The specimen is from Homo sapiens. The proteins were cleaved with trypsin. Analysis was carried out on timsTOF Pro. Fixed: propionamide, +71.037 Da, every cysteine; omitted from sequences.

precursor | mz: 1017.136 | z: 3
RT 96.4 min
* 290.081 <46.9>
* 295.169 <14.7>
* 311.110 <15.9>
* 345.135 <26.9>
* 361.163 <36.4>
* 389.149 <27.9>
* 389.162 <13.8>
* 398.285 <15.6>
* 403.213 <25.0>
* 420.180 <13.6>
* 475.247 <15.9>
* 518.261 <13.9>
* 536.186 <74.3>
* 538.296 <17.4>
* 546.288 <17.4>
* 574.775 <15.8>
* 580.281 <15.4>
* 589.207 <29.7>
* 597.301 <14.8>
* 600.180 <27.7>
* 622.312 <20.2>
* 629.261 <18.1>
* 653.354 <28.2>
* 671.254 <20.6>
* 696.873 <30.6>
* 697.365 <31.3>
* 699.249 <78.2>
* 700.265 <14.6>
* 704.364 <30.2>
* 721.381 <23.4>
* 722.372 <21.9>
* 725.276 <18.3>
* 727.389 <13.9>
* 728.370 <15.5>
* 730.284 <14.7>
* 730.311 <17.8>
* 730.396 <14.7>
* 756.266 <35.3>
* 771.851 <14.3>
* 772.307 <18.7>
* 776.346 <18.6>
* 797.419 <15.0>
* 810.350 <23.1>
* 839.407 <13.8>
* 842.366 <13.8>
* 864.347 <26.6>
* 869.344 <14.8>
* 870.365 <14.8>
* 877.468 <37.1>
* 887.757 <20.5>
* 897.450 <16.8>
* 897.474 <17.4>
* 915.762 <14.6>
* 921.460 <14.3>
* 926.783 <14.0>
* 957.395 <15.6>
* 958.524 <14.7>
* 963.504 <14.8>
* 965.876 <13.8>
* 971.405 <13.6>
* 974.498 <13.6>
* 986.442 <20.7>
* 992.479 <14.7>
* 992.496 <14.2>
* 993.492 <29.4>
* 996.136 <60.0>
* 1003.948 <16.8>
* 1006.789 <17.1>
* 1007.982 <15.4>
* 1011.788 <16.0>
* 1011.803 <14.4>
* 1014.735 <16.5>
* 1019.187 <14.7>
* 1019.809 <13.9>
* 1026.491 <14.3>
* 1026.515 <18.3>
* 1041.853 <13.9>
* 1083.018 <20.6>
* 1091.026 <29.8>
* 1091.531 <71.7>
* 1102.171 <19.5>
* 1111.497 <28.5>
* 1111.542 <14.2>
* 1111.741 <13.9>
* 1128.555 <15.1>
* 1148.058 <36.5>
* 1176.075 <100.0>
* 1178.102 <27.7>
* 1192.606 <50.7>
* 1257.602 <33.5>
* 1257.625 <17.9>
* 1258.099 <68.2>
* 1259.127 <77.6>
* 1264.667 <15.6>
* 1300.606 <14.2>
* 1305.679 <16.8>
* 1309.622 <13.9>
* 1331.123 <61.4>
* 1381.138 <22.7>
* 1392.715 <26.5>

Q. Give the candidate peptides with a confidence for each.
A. CDVM[Oxidation]YGIEDTQDTVSLTVDGVVFHYR - 0.99

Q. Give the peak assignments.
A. 1176.075 [y21++], 699.249 [b5], 536.186 [b4], 1091.531 [y19++ M+1], 1258.099 [y22++ M+1], 1331.123 [y23++], 1192.606 [y10], 290.081 [b2], 877.468 [y7], 756.266 [b6], 1257.602 [y22++], 696.873 [y12++], 704.364 [y5-NH3], 1091.026 [y19++], 653.354 [y11++], 389.149 [b3], 1392.715 [y12], 721.381 [y5], 671.254 [a5], 887.757 [y23+++], 622.312 [y4], 1026.515 [y18++], 546.288 [y9++], 1305.679 [y11], 475.247 [y3], 869.344 [b7], 992.496 [y8], 974.498 [y8-H2O]